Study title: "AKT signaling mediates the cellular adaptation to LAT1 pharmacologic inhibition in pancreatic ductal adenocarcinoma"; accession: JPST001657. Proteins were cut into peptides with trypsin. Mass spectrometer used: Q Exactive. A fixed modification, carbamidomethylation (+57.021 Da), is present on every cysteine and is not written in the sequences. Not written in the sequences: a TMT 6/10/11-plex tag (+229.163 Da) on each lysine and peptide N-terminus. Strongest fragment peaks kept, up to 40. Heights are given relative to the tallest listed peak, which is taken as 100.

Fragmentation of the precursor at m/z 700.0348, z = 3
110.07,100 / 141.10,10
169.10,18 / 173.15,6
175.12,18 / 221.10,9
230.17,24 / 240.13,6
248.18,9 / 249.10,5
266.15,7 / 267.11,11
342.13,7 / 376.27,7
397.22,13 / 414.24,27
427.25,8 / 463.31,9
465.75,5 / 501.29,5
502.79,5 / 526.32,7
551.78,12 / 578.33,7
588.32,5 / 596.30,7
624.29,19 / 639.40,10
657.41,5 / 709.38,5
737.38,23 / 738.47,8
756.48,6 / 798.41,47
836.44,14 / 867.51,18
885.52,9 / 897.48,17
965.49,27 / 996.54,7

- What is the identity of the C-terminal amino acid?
  The residue is arginine (R).

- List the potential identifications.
  S[Phospho]QVLVEHVVPASEPAAR, probability 0.99

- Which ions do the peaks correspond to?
  175.12 [y1], 414.24 [y4], 798.41 [y8], 897.48 [y9], 996.54 [y10], 624.29 [b3], 737.38 [b4], 836.44 [b5], 965.49 [b6], 551.78 [b7 2+], 397.22 [y4-NH3], 427.25 [b2-H3PO4], 526.32 [b3-H3PO4], 639.40 [b4-H3PO4], 738.47 [b5-H3PO4], 867.51 [b6-H3PO4], 502.79 [b7-H3PO4 2+], 596.30 [a3], 709.38 [a4], 141.10 [internal PA-CO], 169.10 [internal PA], 240.13 [internal PAA], 249.10 [internal EH-H2O], 267.11 [internal EH], 110.07 [imm H], 230.17 [tag ion]